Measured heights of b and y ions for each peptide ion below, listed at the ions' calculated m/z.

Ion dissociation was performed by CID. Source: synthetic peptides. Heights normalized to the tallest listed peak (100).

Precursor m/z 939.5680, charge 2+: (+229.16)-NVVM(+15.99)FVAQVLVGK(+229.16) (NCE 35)
344.213   30 b1, 376.276   22 y1, 433.297   100 y2, 436.792   2 y6^2+, 443.282   51 b2, 472.311   3 y7^2+,
532.366   54 y3, 542.350   66 b3, 645.450   82 y4, 689.385   31 b4, 718.431   12 y11^2+, 744.518   45 y5,
836.454   52 b5, 872.577   48 y6, 943.614   45 y7, 1006.559   29 b7, 1042.682   39 y8, 1134.618   34 b8,
1189.751   45 y9, 1233.686   51 b9, 1336.786   31 y10, 1346.770   39 b10, 1435.854   29 y11, 1445.839   47 b11,
1502.860   9 b12, 1534.923   8 y12

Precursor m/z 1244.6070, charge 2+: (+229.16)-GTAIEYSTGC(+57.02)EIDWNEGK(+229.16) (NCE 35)
376.276   3 y1, 388.239   5 b2, 433.297   17 y2, 459.276   17 b3, 562.340   9 y3, 572.361   23 b4,
676.383   14 y4, 701.403   47 b5, 812.877   1 y12^2+, 862.462   100 y5, 864.466   33 b6, 951.498   17 b7,
977.489   31 y6, 1015.472   1 y15^2+, 1052.546   10 b8, 1090.573   18 y7, 1109.568   8 b9, 1219.616   6 y8,
1269.598   6 b10, 1379.646   10 y9, 1398.641   21 b11, 1436.668   25 y10, 1511.725   18 b12, 1537.715   19 y11,
1624.747   28 y12, 1626.752   67 b13, 1787.811   23 y13, 1812.831   5 b14, 1916.853   12 y14, 1926.874   5 b15

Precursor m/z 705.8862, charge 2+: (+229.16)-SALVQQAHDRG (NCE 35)
232.140   37 y2, 278.135   3 y5^2+, 317.202   16 b1, 342.165   5 y6^2+, 347.167   8 y3, 388.239   48 b2,
406.194   5 y7^2+, 455.728   8 y8^2+, 484.226   32 y4, 501.323   74 b3, 512.270   7 y9^2+, 532.806   22 b8^2+,
547.789   27 y10^2+, 555.263   29 y5, 590.320   48 b9^2+, 600.392   84 b4, 668.370   90 b10^2+, 683.322   100 y6,
728.450   35 b5, 811.381   46 y7, 856.509   49 b6, 910.449   61 y8, 927.546   53 b7, 1023.533   38 y9,
1064.605   10 b8, 1094.570   50 y10, 1179.632   73 b9

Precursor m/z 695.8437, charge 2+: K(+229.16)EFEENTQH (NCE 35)
314.638   2 y5^2+, 382.213   3 b4^2+, 385.183   7 y3, 446.734   9 b5^2+, 487.308   24 b2, 499.226   19 y4,
503.756   6 b6^2+, 554.280   40 b7^2+, 628.269   21 y5, 634.376   9 b3, 757.311   10 y6, 763.419   36 b4,
892.461   42 b5, 904.380   14 y7, 1006.504   14 b6, 1107.552   40 b7, 1235.611   100 b8

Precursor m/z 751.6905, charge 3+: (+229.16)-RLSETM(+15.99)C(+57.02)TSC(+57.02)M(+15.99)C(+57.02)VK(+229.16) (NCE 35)
376.276   100 y1, 475.344   33 y2, 635.375   67 y3, 645.779   33 y8^2+, 939.398   33 b13^2+

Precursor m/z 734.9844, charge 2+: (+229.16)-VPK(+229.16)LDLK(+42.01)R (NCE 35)
329.239   32 b1, 343.713   1 y5^2+, 345.224   2 y2, 458.309   84 y3, 506.334   18 b5^2+, 562.876   4 b6^2+,
570.869   92 y7^2+, 573.336   4 y4, 647.929   19 b7^2+, 686.420   5 y5, 783.549   4 b3, 896.633   4 b4,
1011.660   87 b5, 1043.677   1 y6, 1124.744   3 b6, 1140.730   100 y7, 1294.850   11 b7

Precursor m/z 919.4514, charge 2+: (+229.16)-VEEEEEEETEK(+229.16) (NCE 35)
329.239   27 b1, 376.276   76 y1, 458.281   68 b2, 505.318   29 y2, 587.324   65 b3, 606.366   100 y3,
716.366   78 b4, 735.409   73 y4, 845.409   91 b5, 864.451   71 y5, 974.452   86 b6, 993.494   61 y6,
1103.494   86 b7, 1122.536   70 y7, 1232.537   86 b8, 1251.579   71 y8, 1333.584   27 b9, 1380.622   51 y9,
1462.627   55 b10, 1509.664   64 y10

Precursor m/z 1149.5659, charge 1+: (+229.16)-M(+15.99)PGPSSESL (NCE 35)
377.206   6 b1, 531.280   2 b3, 619.293   5 y6, 676.315   1 y7, 715.365   2 b5, 773.368   100 y8,
802.397   2 b6, 931.439   14 b7, 1018.471   7 b8